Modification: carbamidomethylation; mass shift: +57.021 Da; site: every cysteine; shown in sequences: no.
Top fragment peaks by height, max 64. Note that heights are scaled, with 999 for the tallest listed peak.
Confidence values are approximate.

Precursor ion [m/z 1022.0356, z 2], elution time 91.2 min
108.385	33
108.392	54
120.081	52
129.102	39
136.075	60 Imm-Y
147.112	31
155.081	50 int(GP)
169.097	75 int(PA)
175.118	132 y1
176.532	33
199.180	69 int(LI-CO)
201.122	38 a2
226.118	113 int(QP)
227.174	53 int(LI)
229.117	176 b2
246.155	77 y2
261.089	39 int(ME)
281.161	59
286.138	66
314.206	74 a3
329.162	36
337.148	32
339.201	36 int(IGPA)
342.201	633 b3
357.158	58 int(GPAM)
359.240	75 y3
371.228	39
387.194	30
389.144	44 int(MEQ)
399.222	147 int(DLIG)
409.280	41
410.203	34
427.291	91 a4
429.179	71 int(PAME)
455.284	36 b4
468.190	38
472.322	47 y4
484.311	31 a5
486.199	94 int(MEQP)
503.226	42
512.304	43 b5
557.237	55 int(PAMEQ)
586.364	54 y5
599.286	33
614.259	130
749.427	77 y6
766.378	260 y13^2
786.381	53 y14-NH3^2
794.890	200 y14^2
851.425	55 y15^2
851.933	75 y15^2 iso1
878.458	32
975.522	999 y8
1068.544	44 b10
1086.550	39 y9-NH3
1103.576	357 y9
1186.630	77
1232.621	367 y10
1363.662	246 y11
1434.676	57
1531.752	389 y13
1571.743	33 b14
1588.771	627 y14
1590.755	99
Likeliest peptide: LDLIGPAMEQPEYNLLAR
Estimated confidence: 0.99
Modifications: none
Molecular formula: C91H147N23O28S
Calculated monoisotopic mass: 2042.0507 Da
Precursor mass error: +2.9 ppm
Explained intensity: 85%
Backbone bonds with an ion: 14 of 17
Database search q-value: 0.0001
Protein match: Probable voltage-gated potassium channel subunit beta (AXG93_4102s1030, A0A176VXZ8)
Protein positions: 171-188

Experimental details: This one is from Marchantia polymorpha. Conditions of this sample: run type: fraction series; material: thallus with rhizoids; pooled conditions: Tak-1, Tak-2, Mpfer-1, Mpmri-1; extract: strong cation exchange fractionation; fraction: SCX fraction 5. Protease for the digest: trypsin. Instrument: Q Exactive Plus, HCD.